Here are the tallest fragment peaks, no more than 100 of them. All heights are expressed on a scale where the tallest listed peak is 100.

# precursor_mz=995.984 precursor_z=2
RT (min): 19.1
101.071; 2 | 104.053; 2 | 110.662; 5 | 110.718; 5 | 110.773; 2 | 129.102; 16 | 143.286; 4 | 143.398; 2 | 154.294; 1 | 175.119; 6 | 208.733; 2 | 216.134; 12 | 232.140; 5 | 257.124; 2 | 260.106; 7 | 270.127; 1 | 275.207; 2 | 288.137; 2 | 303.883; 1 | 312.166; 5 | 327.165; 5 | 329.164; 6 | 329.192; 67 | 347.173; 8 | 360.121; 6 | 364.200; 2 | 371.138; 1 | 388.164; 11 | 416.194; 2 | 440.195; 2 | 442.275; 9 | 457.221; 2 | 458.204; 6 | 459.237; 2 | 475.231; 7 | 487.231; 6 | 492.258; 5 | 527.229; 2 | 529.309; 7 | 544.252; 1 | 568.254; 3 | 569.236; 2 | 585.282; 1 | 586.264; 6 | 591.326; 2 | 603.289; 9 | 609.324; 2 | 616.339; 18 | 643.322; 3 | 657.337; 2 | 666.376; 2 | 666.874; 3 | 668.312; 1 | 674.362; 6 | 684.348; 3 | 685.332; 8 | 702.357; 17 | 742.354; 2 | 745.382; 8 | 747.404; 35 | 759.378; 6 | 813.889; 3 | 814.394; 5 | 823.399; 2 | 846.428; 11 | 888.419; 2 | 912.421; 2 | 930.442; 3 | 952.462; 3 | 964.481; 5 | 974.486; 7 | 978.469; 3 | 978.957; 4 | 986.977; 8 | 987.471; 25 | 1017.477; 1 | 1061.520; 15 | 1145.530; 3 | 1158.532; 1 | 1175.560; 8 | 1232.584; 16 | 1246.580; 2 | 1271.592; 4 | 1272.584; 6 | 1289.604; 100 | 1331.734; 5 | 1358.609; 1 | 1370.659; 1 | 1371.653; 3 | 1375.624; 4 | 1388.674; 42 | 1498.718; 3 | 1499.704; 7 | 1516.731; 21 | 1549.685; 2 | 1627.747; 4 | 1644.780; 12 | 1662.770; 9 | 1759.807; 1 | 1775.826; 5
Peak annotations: imm. Q 101.071; imm. M 104.053; y1 175.119; b2 216.134; y2 232.140; internal QQ 257.124; internal MQ 260.106; y3-NH3 312.166; b3-H2O 329.164; y3 329.192; b3 347.173; internal MQQ 388.164; y4 442.275; b4-H2O 457.221; b4-NH3 458.204; b4 475.231; internal MQQV 487.231; y5 529.309; b5-H2O 585.282; b5-NH3 586.264; b5 603.289; y6 616.339; a6 674.362; b6-H2O 684.348; b6-NH3 685.332; b6 702.357; b7-NH3 742.354; y7 745.382; b7 759.378; y16-H2O^2 813.889; y16-H2O^2 M+1 814.394; y8 846.428; y17^2 888.419; b9 930.442; y18^2 952.462; y9 974.486; precursor-H2O^2 986.977; precursor-NH3^2 987.471; b10 1017.477; y10 1061.520; b11 1145.530; y11-NH3 1158.532; y11 1175.560; y12 1232.584; b12 1246.580; y13-H2O 1271.592; y13-NH3 1272.584; y13 1289.604; y14-H2O 1370.659; y14-NH3 1371.653; b13 1375.624; y14 1388.674; y15-H2O 1498.718; y15-NH3 1499.704; y15 1516.731; b15 1549.685; y16-NH3 1627.747; y16 1644.780; b16 1662.770; b17 1759.807; y17 1775.826
Rank 1: SKMQQVGGNSQTESSLPGR (very strong)
Modified residues: none; Molecular formula: C79H135N27O31S; Theoretical neutral mass: 1989.9538 Da; Share of listed intensity explained: 80%; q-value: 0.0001; Protein: C-Jun-amino-terminal kinase-interacting protein 3 (MAPK8IP3, Q9UPT6); Location: 182-200; Taxon: Homo sapiens

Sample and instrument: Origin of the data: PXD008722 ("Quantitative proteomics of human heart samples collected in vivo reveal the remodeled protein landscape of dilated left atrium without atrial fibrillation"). The sample is from Homo sapiens. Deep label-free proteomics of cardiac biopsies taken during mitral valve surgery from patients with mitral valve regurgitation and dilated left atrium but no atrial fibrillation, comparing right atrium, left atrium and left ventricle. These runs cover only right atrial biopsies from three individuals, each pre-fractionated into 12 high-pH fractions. Protease: trypsin. Acquired on Q Exactive with HCD.